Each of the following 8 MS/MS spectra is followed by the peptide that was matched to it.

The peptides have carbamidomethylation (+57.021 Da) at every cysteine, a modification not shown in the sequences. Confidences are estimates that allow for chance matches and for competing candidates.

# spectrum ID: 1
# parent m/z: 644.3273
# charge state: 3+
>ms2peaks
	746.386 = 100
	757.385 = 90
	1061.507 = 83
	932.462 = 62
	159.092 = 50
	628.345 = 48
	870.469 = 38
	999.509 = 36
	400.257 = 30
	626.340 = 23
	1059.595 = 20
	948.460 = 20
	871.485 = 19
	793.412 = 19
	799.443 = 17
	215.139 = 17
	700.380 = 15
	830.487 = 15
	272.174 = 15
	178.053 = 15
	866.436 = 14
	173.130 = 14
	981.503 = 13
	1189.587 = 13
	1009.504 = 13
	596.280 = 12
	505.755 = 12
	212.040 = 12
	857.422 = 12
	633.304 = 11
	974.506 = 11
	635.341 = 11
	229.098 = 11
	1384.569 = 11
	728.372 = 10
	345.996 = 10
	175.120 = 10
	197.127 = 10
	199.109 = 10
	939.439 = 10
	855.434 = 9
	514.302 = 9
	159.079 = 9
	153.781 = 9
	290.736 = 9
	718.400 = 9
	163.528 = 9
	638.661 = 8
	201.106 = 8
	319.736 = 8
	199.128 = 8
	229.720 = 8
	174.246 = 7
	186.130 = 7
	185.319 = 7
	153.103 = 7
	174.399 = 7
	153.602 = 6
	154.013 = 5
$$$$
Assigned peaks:
400.257 y4
514.302 y5
628.345 y6
757.385 y7
870.469 y8
999.509 y9
633.304 b6
746.386 b7
932.462 b8
1061.507 b9
981.503 y9-H2O
728.372 b7-H2O
638.661 parent-NH3^3
159.092 imm(W)
Possible identities:
* KGFNEGLWEIENNPGVK: firm
Elemental formula: C87H131N23O27 | Calculated mass: 1929.9585 Da | Mass error: +0.8 ppm | Backbone bonds with an ion: 8 of 16

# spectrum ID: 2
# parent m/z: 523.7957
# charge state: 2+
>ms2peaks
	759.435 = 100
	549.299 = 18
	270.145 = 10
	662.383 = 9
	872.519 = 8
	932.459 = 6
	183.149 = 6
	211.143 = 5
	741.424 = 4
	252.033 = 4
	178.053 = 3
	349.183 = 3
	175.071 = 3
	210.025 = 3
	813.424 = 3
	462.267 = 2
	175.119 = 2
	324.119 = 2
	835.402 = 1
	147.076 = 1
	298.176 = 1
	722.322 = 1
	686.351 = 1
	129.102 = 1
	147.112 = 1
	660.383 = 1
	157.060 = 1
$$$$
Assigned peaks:
175.119 y1
349.183 y3
462.267 y4
549.299 y5
662.383 y6
759.435 y7
872.519 y8
175.071 b2
741.424 y7-H2O
157.060 b2-H2O
270.145 b3-H2O
147.076 a2
183.149 internal LP-CO
211.143 internal LP
298.176 internal SLP
Possible identities:
* SSLPLSISSR: firm
Elemental formula: C44H79N13O16 | Calculated mass: 1045.5768 Da | Mass error: +0.1 ppm | Backbone bonds with an ion: 7 of 9

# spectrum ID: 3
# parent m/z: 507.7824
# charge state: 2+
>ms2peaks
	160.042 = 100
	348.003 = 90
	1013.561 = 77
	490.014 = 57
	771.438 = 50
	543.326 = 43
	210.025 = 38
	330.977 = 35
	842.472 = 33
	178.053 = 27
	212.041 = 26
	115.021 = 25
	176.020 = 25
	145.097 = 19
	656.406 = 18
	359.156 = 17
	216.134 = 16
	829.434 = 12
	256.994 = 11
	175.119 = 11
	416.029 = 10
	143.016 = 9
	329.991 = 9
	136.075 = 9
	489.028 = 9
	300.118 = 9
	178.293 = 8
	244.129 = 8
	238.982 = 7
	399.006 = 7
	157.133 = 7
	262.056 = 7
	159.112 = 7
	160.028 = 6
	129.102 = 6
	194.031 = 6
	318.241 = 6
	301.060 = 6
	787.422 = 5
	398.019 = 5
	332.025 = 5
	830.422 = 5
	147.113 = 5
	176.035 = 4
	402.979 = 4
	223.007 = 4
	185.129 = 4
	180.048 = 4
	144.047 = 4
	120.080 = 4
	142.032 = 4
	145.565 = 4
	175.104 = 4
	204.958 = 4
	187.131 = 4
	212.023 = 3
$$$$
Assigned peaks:
147.113 y1
656.406 y7
771.438 y8
244.129 b2
359.156 b3
129.102 y1-H2O
216.134 a2
Possible identities:
* KDDAKAAAPK: good
Elemental formula: C43H75N13O15 | Calculated mass: 1013.5506 Da | Mass error: -0.3 ppm | Backbone bonds with an ion: 3 of 9

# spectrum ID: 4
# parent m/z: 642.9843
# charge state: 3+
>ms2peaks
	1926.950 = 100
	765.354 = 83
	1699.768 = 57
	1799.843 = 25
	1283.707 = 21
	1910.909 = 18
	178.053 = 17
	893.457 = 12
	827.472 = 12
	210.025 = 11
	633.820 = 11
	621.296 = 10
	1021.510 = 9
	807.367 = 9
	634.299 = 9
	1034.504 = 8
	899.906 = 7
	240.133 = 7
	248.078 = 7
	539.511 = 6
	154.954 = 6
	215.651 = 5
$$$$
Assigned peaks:
765.354 y6
893.457 y7
1021.510 y8
1699.768 y14
807.367 b7
1034.504 b9
1926.950 parent
Possible identities:
* KVEGFDMVQKPSNYER: good
Elemental formula: C84H131N23O27S | Calculated mass: 1925.9305 Da | Mass error: +0.3 ppm | Backbone bonds with an ion: 5 of 15

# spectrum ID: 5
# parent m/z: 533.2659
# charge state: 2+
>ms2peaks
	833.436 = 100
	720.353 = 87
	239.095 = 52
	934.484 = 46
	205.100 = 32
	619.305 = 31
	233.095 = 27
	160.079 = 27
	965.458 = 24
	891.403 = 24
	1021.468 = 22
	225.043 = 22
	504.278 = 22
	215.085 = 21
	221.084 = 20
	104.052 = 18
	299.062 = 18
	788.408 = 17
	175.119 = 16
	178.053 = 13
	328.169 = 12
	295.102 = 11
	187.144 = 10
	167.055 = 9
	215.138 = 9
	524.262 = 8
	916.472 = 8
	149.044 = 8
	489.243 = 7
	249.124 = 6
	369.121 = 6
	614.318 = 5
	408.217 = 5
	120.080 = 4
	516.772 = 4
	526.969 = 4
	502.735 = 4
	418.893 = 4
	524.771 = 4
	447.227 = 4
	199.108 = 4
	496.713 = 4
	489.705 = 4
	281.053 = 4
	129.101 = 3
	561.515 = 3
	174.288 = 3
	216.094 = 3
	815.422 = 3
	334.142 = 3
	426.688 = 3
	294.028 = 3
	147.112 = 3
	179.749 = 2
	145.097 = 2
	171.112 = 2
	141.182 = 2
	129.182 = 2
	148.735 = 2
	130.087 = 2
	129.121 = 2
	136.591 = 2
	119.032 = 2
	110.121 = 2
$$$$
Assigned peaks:
175.119 y1
504.278 y4
619.305 y5
720.353 y6
833.436 y7
934.484 y8
233.095 b2
447.227 b4
815.422 y7-H2O
408.217 y7-H2O^2
916.472 y8-H2O
215.085 b2-H2O
328.169 b3-H2O
205.100 a2
524.262 parent-H2O^2
187.144 internal TL-CO
215.138 internal TL
104.052 imm(M)
Possible identities:
* MTLTDSIER: firm
Elemental formula: C43H76N12O17S | Calculated mass: 1064.5172 Da | Mass error: +0.0 ppm | Backbone bonds with an ion: 6 of 8

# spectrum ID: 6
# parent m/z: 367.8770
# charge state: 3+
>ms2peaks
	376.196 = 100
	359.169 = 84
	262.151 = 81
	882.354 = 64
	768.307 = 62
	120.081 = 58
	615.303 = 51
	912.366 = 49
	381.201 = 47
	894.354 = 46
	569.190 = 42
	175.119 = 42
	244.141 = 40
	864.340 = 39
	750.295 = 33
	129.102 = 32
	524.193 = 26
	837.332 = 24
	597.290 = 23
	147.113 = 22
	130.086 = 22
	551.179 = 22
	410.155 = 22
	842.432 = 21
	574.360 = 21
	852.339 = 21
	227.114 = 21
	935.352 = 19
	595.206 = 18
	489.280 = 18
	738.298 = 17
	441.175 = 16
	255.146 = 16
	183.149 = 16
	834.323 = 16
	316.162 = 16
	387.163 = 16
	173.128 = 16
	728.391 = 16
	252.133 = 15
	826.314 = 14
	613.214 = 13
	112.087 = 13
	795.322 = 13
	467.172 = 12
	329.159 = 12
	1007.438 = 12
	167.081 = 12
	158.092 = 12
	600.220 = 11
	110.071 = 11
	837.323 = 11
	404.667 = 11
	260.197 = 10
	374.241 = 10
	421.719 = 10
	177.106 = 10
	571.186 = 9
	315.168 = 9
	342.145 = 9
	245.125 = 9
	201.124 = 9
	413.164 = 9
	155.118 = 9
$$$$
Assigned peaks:
147.113 y1
260.197 y2
374.241 y3
574.360 y5
244.141 b2
381.201 b3
615.303 b5
728.391 b6
842.432 b7
421.719 b7^2
129.102 y1-H2O
130.086 y1-NH3
227.114 b2-NH3
597.290 b5-H2O
315.168 internal SLN
110.071 imm(H)
112.087 imm(R-NH3)
120.081 imm(F)
Possible identities:
* SRHFSLNLK: firm
Elemental formula: C49H80N16O13 | Calculated mass: 1100.6091 Da | Mass error: +0.1 ppm | Backbone bonds with an ion: 7 of 8

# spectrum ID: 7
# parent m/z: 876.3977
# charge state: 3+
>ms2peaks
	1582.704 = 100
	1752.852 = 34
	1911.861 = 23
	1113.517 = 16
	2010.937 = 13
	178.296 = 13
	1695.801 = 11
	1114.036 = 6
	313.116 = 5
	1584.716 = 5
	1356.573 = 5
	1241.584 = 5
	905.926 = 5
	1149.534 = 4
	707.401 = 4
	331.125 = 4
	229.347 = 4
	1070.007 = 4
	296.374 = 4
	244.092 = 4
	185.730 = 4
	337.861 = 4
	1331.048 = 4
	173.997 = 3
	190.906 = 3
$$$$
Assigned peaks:
1241.584 y10
1582.704 y13
1695.801 y14
905.926 y15^2
1911.861 y16
2010.937 y17
1070.007 y18^2
1113.517 y19^2
244.092 b3
331.125 b4
313.116 b4-H2O
Possible identities:
* GDASASQVTDIPEDSESKEMDFLR: good
Elemental formula: C108H171N29O45S | Calculated mass: 2626.1705 Da | Mass error: +0.3 ppm | Backbone bonds with an ion: 10 of 23

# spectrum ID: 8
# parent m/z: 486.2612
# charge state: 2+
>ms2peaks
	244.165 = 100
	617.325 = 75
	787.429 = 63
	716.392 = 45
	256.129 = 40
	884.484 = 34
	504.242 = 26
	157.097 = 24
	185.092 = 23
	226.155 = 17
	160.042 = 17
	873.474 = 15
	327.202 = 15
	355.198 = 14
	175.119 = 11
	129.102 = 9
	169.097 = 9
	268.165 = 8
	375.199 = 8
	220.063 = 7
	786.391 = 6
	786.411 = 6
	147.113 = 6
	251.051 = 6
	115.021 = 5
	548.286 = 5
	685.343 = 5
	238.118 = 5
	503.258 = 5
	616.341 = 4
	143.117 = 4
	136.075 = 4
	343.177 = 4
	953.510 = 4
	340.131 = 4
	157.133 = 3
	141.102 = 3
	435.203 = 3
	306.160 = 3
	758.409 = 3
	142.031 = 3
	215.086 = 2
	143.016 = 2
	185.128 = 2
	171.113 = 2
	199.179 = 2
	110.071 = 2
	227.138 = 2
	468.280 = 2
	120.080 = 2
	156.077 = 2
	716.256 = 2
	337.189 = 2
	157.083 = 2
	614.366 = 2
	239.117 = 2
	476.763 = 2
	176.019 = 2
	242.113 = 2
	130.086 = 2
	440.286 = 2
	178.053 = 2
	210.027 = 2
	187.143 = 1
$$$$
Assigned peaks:
175.119 y1
375.199 y3
504.242 y4
617.325 y5
716.392 y6
787.429 y7
884.484 y8
185.092 b2
256.129 b3
355.198 b4
468.280 b5
238.118 b3-H2O
337.189 b4-H2O
157.097 a2
327.202 a4
440.286 a5
141.102 internal PA-CO
143.117 internal AV-CO
169.097 internal PA
171.113 internal AV
268.165 internal PAV
Possible identities:
* SPAVLEAER: firm
Elemental formula: C41H70N12O15 | Calculated mass: 970.5084 Da | Mass error: -0.5 ppm | Backbone bonds with an ion: 7 of 8

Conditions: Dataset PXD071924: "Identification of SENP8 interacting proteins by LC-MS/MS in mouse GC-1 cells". The sample was taken from Mus musculus. Anti-Flag immunoprecipitation from transfected GC-1 cell lysates, SDS-PAGE, in-gel reduction, alkylation and tryptic digestion, C18 StageTip cleanup; nanoLC (Easy-nLC 1200) on Orbitrap Fusion Lumos, data-dependent HCD, label-free quantification. Cleaved with trypsin. Spectrometer: Orbitrap Fusion Lumos. Note that fragments of known charge are reported as if singly charged.